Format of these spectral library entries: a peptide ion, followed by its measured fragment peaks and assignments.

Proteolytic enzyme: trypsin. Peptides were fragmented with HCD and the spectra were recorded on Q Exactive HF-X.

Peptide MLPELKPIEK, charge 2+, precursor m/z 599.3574
• 101.073:2
• 102.057:2 (immonium E)
• 104.054:6 (immonium M)
• 105.950:1
• 110.073:3
• 115.088:6
• 120.083:21
• 129.104:15 (y1-H2O)
• 130.088:9 (y1-NH3)
• 136.077:11
• 143.120:2
• 147.115:18 (y1)
• 157.135:2
• 169.136:2
• 171.115:2
• 172.118:11
• 175.121:3
• 177.105:29
• 183.151:1
• 185.130:1
• 185.167:2
• 187.147:1
• 197.131:1
• 198.127:5
• 199.110:7 (int PE-CO)
• 199.183:1
• 200.141:1
• 201.126:2
• 205.100:6
• 213.162:6
• 215.142:1 (int EL-CO)
• 217.140:52 (a2)
• 217.817:2
• 226.122:20
• 227.105:15 (int PE)
• 228.138:2
• 229.121:3
• 240.138:2
• 242.154:4
• 242.188:3 (int LK)
• 243.137:1 (int EL)
• 245.135:10 (b2)
• 257.164:1
• 258.148:8 (y2-H2O)
• 275.175:5
• 276.159:7 (y2)
• 283.148:2
• 288.206:1
• 300.919:1
• 309.160:1
• 326.249:2
• 327.170:3
• 340.191:9 (int LPE)
• 380.151:2
• 388.260:9
• 389.244:8 (y3)
• 404.239:2
• 417.214:1
• 419.760:2 (y7-H2O²⁺)
• 436.235:1
• 439.723:2
• 454.308:2
• 459.282:3
• 468.289:10 (y4-H2O)
• 477.293:100 (y8²⁺)
• 479.732:2
• 486.299:21 (y4)
• 488.249:9
• 488.743:15
• 497.254:58
• 504.275:4
• 533.838:4 (y9²⁺)
• 535.744:2
• 551.264:5
• 560.799:2
• 576.776:1
• 577.274:1
• 605.264:7
• 614.396:5 (y5)
• 622.283:1
• 628.345:1
• 630.365:2
• 664.351:1
• 667.341:4
• 678.425:3 (int PELKPI)
• 718.349:2
• 721.368:4
• 727.484:14 (y6)
• 768.387:25
• 807.473:5
• 830.364:1
• 834.455:1
• 847.388:2
• 856.521:6 (y7)
• 878.424:3
• 879.424:7
• 896.449:8
• 953.579:30 (y8)
• 975.488:1
• 993.501:17
Probability correct: 0.99

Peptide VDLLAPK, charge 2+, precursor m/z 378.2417
• 101.109:2 (immonium K)
• 102.057:1
• 110.073:7
• 120.082:20
• 127.088:1
• 129.104:11 (y1-H2O)
• 130.088:6 (y1-NH3)
• 136.078:6
• 141.104:3 (int AP-CO)
• 143.120:4
• 147.115:15 (y1)
• 156.079:2
• 157.135:4 (int LA-CO)
• 167.084:3
• 169.099:21 (int AP)
• 173.131:3
• 175.121:1
• 183.151:1
• 185.131:2 (int LA)
• 185.167:1
• 187.110:28 (a2)
• 197.131:1
• 199.183:4 (int LL-CO)
• 201.126:4 (int DL-CO)
• 204.137:1
• 215.105:29 (b2)
• 225.101:1
• 226.158:13 (y2-H2O)
• 227.179:5 (int LL)
• 229.121:8 (int DL)
• 233.168:4
• 244.093:2
• 244.169:100 (y2)
• 253.095:2
• 266.164:1
• 271.191:1 (y5²⁺)
• 282.185:2 (int LAP)
• 284.175:2
• 297.196:3 (y3-H2O)
• 298.216:2 (int LLA)
• 300.160:1
• 300.948:1
• 315.207:36 (y3)
• 326.211:1
• 328.192:6 (b3)
• 342.207:15 (int DLL)
• 360.186:1
• 395.270:2 (int LLAP)
• 413.242:4 (int DLLA)
• 428.293:18 (y4)
• 541.378:37 (y5)
• 555.394:1
• 593.384:2
• 638.396:4 (y6-H2O)
• 656.406:55 (y6)
• 735.463:2
Probability correct: 0.99